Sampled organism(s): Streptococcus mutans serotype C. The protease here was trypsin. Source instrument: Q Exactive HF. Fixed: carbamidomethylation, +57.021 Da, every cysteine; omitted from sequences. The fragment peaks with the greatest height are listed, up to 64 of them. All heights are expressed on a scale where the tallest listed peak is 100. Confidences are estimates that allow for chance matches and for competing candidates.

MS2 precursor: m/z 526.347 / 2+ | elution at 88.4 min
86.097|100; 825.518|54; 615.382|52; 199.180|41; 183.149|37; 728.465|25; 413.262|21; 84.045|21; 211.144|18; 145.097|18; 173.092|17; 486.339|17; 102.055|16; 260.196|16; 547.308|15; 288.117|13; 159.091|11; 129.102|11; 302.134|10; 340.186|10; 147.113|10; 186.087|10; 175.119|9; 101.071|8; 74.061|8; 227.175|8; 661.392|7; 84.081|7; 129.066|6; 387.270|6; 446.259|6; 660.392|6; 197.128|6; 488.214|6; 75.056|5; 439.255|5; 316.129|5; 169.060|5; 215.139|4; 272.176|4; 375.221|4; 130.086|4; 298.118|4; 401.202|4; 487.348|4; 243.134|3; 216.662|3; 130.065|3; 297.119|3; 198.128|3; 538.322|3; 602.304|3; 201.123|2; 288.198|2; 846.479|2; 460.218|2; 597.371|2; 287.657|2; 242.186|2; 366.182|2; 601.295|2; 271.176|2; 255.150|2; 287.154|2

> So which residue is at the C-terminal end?
R = arginine.

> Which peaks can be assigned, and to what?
{"immonium E-H2O": 84.045, "immonium L/I": 86.097, "immonium E": 102.055, "y1+": 175.119, "int(IP-CO)": 183.149, "a2+": 199.180, "int(IP)": 211.144, "int(LE-CO)": 215.139, "b2+": 227.175, "int(LE)": 243.134, "y2-NH3+": 271.176, "int(PLE)": 340.186, "y3+": 387.270, "y7++": 413.262, "int(PLEV)": 439.255, "y4+": 486.339, "int(PLEVV)": 538.322, "y5-H2O+": 597.371, "y5+": 615.382, "y6+": 728.465, "y7+": 825.518}

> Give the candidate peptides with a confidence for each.
- IIPLEVVLR (almost certain)
Likely interfering peptide: TAEWIEGQITADLK, charge 3, m/z 525.61; its peaks: y1+ 147.113, b2+ 173.092, y2+ 260.196, b3+ 302.134, y3+ 375.221, y4+ 446.259, b4+ 488.214, y5+ 547.308, b5+ 601.295, y6+ 660.392